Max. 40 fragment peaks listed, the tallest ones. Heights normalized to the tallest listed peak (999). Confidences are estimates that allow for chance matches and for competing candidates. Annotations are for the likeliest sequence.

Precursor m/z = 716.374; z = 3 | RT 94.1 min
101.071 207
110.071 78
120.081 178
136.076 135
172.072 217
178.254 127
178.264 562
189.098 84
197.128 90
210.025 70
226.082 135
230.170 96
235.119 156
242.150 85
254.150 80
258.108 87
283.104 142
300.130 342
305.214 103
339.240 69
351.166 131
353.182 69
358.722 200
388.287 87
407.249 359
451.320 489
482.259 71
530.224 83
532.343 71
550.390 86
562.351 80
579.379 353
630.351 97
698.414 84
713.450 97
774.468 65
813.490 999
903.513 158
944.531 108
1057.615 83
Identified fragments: 451.320 -> y1 +K[TMTpro] | 579.379 -> y2 +Q | 358.722 -> y3(2+) +H | 813.490 -> y4 +P | 407.249 -> y4(2+) | 944.531 -> y5 +M | 1057.615 -> y6 +L | 630.351 -> y8(2+) +AM | 172.072 -> b2 +GN | 300.130 -> b3 +Q | 562.351 -> y2-NH3 | 283.104 -> b3-NH3 | 235.119 -> PH internal | 242.150 -> QL internal | 258.108 -> QE internal | 101.071 -> Q immonium | 110.071 -> H immonium | 120.081 -> F immonium | 305.214 -> tag ion
Call: GNQLQEFAAMLMPHQK[TMTpro]
Match probability: 99%
Runners-up: none
PTMs: a TMTpro tag on K16; Formula: C88[13C]7H152N24[15N]2O26S2; Calculated monoisotopic mass: 2146.0988 Da; Backbone bonds with an ion: 9 of 15; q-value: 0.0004; Organism: Mus musculus; Precursor neutral mass: 2146.100 Da

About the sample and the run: The sample was sourced from Mus musculus. The sample: material: heart. The digest was prepared with trypsin. Spectra were recorded on Orbitrap Fusion Lumos using HCD fragmentation.